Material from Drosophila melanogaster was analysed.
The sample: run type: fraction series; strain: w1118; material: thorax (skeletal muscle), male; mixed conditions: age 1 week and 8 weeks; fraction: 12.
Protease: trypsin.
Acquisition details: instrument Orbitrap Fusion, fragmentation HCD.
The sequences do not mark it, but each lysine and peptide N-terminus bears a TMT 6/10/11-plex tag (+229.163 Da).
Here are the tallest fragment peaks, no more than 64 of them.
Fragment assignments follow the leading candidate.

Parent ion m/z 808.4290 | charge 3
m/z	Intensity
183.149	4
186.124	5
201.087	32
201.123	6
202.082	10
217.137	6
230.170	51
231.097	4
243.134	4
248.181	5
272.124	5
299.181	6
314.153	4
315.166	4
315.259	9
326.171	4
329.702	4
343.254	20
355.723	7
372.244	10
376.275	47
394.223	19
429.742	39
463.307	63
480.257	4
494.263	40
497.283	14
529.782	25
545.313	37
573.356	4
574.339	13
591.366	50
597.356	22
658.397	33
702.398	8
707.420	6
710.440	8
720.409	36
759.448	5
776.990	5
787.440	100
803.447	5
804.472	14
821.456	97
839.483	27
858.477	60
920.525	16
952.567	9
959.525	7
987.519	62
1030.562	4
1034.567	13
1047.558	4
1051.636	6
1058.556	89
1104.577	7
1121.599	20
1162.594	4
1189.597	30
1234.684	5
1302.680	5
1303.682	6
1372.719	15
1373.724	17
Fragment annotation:
EA internal 201.087
LS internal 201.123
SN internal 202.082
whole tag 230.170
TE internal 231.097
LE internal 243.134
AEA internal 272.124
LSN internal 315.166
a1 315.259
b1 343.254
y1 376.275
y2 463.307
b3 545.313
y3-H2O 573.356
y3-NH3 574.339
y3 591.366
b4 658.397
y4-H2O 702.398
y4 720.409
a5 759.448
b5 787.440
y5-H2O 803.447
y5 821.456
b6 858.477
y6 920.525
a7 959.525
b7 987.519
a8 1030.562
y7 1034.567
b8 1058.556
y8-NH3 1104.577
y8 1121.599
b9 1189.597
y9 1234.684
b10 1302.680
b10 isotope 1303.682
Hits:
1. ISDLEAEAMLSNVTEQSK	0.99
Mods: only the fixed ones
Elemental formula: C97[13C]8H177N23[15N]2O37S
Monoisotopic mass: 2422.2667 Da
From protein: Nucleoprotein TPR (Mgtor, A1Z8P9)
Position in protein: 1007-1024
Protein's organism: Drosophila melanogaster
Residues whose order the peaks leave open: S2-D3